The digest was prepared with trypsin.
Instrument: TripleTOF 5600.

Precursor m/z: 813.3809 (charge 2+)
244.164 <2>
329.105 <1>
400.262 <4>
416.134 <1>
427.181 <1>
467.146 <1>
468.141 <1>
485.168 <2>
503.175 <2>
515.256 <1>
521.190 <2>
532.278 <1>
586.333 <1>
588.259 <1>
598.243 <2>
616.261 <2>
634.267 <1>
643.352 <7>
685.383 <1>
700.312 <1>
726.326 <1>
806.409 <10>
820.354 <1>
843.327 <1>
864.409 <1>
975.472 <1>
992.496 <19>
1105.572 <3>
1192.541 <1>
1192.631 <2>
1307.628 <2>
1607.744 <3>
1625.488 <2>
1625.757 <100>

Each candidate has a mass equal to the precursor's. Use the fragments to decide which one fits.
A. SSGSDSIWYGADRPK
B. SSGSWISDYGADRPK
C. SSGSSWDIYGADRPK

A = SSGSDSIWYGADRPK.

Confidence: very high
Peak assignments:
| m/z | ion |
|---|---|
| 244.164 | y2+ |
| 400.262 | y3+ |
| 416.134 | b5-H2O+ |
| 503.175 | b6-H2O+ |
| 521.190 | b6+ |
| 586.333 | y5+ |
| 616.261 | b7-H2O+ |
| 634.267 | b7+ |
| 643.352 | y6+ |
| 806.409 | y7+ |
| 820.354 | b8+ |
| 975.472 | y8-NH3+ |
| 992.496 | y8+ |
| 1105.572 | y9+ |
| 1192.631 | y10+ |
| 1307.628 | y11+ |
| 1625.757 | precursor+ |